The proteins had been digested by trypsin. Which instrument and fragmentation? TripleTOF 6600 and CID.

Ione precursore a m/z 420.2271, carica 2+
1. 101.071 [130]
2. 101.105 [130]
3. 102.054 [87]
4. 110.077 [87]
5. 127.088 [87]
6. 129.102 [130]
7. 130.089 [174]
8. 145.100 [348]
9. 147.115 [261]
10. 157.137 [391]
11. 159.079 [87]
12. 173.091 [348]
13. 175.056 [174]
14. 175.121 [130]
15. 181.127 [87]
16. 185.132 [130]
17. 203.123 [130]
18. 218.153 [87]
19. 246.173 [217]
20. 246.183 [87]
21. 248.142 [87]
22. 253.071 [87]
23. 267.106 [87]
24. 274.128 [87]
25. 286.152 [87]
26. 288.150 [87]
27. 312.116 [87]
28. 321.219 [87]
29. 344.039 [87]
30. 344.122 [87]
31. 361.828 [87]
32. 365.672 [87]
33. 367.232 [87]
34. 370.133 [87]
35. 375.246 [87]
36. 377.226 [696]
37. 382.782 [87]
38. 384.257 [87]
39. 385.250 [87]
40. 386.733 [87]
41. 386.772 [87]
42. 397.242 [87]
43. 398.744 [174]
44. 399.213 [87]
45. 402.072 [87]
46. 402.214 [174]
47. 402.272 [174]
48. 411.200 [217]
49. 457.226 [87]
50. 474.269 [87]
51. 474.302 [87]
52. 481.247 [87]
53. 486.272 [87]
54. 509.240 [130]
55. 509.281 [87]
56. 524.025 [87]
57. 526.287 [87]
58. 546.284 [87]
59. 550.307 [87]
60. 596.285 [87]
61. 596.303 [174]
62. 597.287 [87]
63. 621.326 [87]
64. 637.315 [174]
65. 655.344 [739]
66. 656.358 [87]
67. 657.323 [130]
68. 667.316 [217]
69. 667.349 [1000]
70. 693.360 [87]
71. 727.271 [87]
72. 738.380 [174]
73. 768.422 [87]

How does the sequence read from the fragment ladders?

For the precursor at m/z 420.2271 in charge state 2+, the neutral mass is 838.440 Da.

The y series goes from the C-terminus, and its starting value is water plus a proton (19.018):
y1 147.115: +128.097 = K
y2 218.153: +71.038 = A
y? 509.281: +291.128 = possibly Q + Y
y? 596.303: +87.022 = S
y? 667.349: +71.046 = A
y? 738.380: +71.031 = A
Step from the last y ion to MH+: 101.07 = T

Sequence with mass gaps: TAAS{291.128}AK.

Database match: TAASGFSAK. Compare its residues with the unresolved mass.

- GFS: calculated 291.122, observed 291.128
The whole peptide comes to 838.418 Da, against 838.440 measured.

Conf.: 0.90
Ion assignments: y1 +K = 147.115 | y2 +A = 218.153 | y5 +GFS = 509.281 | y6 +S = 596.303 | y7 +A = 667.349 | y8 +A = 738.380 | b2 +TA = 173.091 | y1-NH3 = 130.089 | a2 = 145.100